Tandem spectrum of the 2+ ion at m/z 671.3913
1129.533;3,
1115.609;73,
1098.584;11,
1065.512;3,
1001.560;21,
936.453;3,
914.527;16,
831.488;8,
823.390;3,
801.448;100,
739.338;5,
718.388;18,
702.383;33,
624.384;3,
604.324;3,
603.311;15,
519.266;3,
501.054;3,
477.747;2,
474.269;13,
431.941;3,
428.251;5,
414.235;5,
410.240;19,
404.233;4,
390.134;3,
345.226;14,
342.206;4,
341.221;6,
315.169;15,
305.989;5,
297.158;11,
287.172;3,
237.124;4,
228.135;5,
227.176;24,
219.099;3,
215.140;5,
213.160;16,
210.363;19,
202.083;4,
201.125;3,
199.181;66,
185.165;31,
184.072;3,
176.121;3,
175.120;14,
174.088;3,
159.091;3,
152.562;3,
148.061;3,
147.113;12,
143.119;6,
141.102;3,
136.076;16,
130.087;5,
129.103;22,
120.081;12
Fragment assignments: 174.088 internal NS-CO, 175.120 y(1), 176.121 y(1) M+1, 184.072 internal NS-H2O, 185.165 internal IV-CO, 199.181 a(2), 201.125 internal SI, 202.083 internal NS, 213.160 internal IV, 227.176 b(2), 228.135 internal IN, 297.158 internal INS-H2O, 315.169 internal INS, 341.221 b(3), 345.226 y(3), 410.240 b(4)-H2O, 414.235 internal NSIV, 428.251 b(4), 474.269 y(4), 603.311 y(5), 702.383 y(6), 801.448 y(7), 914.527 y(8), 1001.560 y(9), 1098.584 y(10)-NH3, 1115.609 y(10)
Top hit: LINSIVVEEGLR
P(correct): 0.99
Not ruled out: none found
Mods: none
Precursor error: +1.3 ppm
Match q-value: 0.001
Protein: Elongation factor Tu (tuf1, Q18CE4)
Location: 366-377
Specificity: one end was not made by the enzyme
Order taken from the database: G10-L11

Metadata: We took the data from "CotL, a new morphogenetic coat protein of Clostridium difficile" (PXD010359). Sample from Clostridioides difficile 630. The digestion used trypsin. The instrument in this experiment was Q Exactive HF; ions were fragmented by HCD.